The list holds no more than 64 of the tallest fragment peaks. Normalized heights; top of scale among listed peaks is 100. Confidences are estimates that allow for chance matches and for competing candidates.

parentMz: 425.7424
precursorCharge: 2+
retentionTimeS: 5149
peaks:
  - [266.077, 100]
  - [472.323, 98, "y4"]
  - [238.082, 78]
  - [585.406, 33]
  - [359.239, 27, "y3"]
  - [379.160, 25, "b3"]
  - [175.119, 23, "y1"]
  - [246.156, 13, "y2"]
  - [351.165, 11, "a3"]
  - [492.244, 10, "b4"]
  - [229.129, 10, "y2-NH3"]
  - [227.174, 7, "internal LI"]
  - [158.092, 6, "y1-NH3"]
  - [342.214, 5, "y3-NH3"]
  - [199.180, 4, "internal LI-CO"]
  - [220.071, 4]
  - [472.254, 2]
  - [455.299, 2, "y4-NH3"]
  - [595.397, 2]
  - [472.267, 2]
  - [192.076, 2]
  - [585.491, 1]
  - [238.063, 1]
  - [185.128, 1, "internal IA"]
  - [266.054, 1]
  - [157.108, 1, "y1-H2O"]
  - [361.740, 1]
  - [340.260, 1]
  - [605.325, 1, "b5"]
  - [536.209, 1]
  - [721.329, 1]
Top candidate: QYSLIAR
Certainty: 0.45
Not ruled out: QYSLLAR 0.45

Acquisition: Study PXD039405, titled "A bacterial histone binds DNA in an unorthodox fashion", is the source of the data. Sample details: organism: Bdellovibrio bacteriovorus; material: cells; extract: whole cell extract; method: Q Exactive, HCD, 120 min gradient. The digesting enzyme was trypsin. The technique used to fragment the peptides was HCD.